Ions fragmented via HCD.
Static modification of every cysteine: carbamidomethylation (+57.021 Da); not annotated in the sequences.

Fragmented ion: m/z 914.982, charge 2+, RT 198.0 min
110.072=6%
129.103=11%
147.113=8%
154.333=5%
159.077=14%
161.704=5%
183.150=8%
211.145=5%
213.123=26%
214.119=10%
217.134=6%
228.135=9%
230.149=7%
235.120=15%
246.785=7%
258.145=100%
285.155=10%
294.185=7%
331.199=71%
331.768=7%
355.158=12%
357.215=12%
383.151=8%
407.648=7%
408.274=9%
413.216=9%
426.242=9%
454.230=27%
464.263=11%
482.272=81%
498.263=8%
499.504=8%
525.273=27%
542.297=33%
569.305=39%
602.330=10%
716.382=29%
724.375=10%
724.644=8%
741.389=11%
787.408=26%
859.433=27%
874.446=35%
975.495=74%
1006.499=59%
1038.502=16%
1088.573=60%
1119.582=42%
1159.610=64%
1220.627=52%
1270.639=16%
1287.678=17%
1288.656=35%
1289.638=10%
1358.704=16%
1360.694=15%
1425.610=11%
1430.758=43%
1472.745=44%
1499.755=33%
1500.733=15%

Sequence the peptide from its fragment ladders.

From precursor m/z 914.982 and charge 2+, the neutral mass comes to 1827.949 Da.

y ions, from the C-terminus, starting at water plus a proton (19.018):
y1 147.113: +128.095 = K
y ion 482.272: +335.159 = a gap, not read here
y ion 569.305: +87.033 = S
y ion 716.382: +147.077 = F
y ion 787.408: +71.026 = A
y ion 874.446: +87.038 = S
y ion 975.495: +101.049 = T
y ion 1088.573: +113.078 = L/I
y ion 1159.610: +71.037 = A
y ion 1287.678: +128.068 = Q
y ion 1358.704: +71.026 = A
y ion 1472.745: +114.041 = N
From the end of the y ladder to the whole peptide (MH+): 356.21 = a gap, not read here

b series, N-terminal end first, starting from the mass of a proton (1.007):
b2 159.077: +158.070 = possibly A + S, or G + T
b3 258.145: +99.068 = V
b4 357.215: +99.070 = V
b6 542.297: +185.082 = possibly A + N, or G + Q
b8 741.389: +199.092 = possibly A + Q

Putting the steps together: {158.070}VVNAQALTSAFS{335.159}K. This is not a full sequence. Mass does not tell L from I, so L stands for either.

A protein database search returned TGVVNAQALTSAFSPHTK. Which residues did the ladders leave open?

The gap of 158.070 is TG, calculated 158.069.
The gap of 335.159 is PHT, calculated 335.159.
The peptide's calculated mass is 1827.948 Da.

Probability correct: 99%
Ion assignments:
110.072  immonium H
129.103  y1-H2O+
147.113  y1+
159.077  b2+
214.119  int VN
230.149  a3+
235.120  int PH
258.145  b3+
285.155  int VNA
357.215  b4+
413.216  int VNAQ
454.230  b5-NH3+
464.263  y4-H2O+
482.272  y4+
525.273  b6-NH3+
542.297  b6+
569.305  y5+
716.382  y6+
724.375  b8-NH3+
741.389  b8+
787.408  y7+
874.446  y8+
975.495  y9+
1088.573  y10+
1159.610  y11+
1270.639  y12-NH3+
1287.678  y12+
1358.704  y13+
1472.745  y14+